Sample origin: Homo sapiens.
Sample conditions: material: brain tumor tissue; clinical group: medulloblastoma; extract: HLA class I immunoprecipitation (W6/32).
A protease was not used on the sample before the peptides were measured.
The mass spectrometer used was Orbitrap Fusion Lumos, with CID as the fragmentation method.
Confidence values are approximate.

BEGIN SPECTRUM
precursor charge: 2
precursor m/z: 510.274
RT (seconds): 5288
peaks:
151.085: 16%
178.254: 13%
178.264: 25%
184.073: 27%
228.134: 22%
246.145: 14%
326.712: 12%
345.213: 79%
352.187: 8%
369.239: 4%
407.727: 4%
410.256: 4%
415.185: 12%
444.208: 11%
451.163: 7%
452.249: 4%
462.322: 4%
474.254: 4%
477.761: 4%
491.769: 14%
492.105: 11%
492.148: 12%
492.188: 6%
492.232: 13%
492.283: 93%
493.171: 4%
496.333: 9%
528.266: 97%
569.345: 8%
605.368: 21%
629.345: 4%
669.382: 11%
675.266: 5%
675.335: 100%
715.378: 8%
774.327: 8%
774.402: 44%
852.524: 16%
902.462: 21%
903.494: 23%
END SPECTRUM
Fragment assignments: 228.134: y2-18 | 246.145: y2 | 345.213: y3 | 415.185: b4 | 492.283: y4 | 528.266: b5 | 605.368: y5 | 675.335: b6 | 774.402: b7 | 902.462: b8
Possible sequences: {"GLDELFVQV": "80%", "DEAVLFVQV": "10%"}
The evidence is split between these peptides.